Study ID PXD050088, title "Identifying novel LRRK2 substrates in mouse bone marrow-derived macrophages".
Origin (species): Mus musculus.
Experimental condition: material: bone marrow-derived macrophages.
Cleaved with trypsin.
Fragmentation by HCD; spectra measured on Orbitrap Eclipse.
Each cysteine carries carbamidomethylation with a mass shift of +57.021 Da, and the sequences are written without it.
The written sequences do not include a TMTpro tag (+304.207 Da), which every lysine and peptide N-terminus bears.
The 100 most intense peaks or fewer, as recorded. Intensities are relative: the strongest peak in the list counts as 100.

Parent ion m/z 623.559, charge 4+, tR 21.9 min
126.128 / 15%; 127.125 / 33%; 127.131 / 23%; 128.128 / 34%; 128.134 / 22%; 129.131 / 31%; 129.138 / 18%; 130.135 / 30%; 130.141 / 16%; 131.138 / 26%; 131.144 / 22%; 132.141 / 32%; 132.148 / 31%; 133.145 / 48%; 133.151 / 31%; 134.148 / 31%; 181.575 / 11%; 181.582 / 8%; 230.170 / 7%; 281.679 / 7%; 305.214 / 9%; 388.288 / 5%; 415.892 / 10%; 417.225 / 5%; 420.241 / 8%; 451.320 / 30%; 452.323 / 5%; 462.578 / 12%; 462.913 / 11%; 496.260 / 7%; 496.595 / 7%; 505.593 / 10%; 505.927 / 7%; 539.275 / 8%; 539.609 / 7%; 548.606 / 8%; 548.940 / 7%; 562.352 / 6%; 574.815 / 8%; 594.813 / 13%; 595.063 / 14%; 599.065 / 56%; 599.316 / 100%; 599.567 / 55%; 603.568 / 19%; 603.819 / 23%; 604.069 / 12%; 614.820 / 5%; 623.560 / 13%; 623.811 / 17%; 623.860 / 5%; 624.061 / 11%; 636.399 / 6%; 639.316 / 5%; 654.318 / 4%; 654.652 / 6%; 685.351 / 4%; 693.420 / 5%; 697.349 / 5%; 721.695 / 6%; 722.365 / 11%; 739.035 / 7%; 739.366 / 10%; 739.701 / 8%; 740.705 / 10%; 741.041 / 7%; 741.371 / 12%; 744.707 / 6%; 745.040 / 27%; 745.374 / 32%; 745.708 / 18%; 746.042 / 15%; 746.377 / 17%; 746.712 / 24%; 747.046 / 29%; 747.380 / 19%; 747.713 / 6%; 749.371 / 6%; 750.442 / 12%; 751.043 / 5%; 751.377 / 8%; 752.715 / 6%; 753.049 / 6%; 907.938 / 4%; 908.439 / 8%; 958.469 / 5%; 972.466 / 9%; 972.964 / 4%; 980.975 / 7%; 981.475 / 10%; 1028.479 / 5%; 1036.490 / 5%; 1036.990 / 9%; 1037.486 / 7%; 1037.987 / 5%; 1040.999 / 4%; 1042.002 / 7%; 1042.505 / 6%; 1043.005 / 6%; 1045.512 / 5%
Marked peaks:
m/z 451.32: y1 +K
m/z 636.40: y3 +GQ
m/z 693.42: y4 +G
m/z 750.44: y5 +G
m/z 1036.49: y15 2+
m/z 420.24: b1 +D
m/z 417.23: b4 2+ +RQE
m/z 415.89: b7 3+ +QQR
m/z 562.35: y2-NH3
m/z 281.68: y2-NH3 2+
m/z 539.28: y8-H3PO4 2+
m/z 614.82: b7-NH3 2+
m/z 907.94: b14-H3PO4 2+
m/z 599.07: precursor-H3PO4 4+
m/z 623.56: precursor 4+
m/z 305.21: whole tag
m/z 126.13: tag reporter
m/z 127.13: tag reporter
m/z 127.13: tag reporter
m/z 128.13: tag reporter
m/z 128.13: tag reporter
m/z 129.13: tag reporter
m/z 129.14: tag reporter
m/z 130.14: tag reporter
m/z 130.14: tag reporter
m/z 131.14: tag reporter
m/z 131.14: tag reporter
m/z 132.14: tag reporter
m/z 132.15: tag reporter
m/z 133.15: tag reporter
m/z 133.15: tag reporter
m/z 134.15: tag reporter
m/z 452.32: y1 iso1
m/z 599.32: precursor-H3PO4 4+ iso1
m/z 599.57: precursor-H3PO4 4+ iso2
m/z 623.81: precursor 4+ iso1
m/z 624.06: precursor 4+ iso2
m/z 908.44: b14-H3PO4 2+ iso1
m/z 1036.99: y15 2+ iso1
m/z 1037.49: y15 2+ iso2
m/z 1037.99: y15 2+ iso3
Likeliest peptide: DRQEQQRAS(ph)EEGGGQK
ID confidence: 99%
Modifications: phosphorylation on S9; Molecular formula: C85[13C]14H166N29[15N]4O39P; Matched intensity: 59%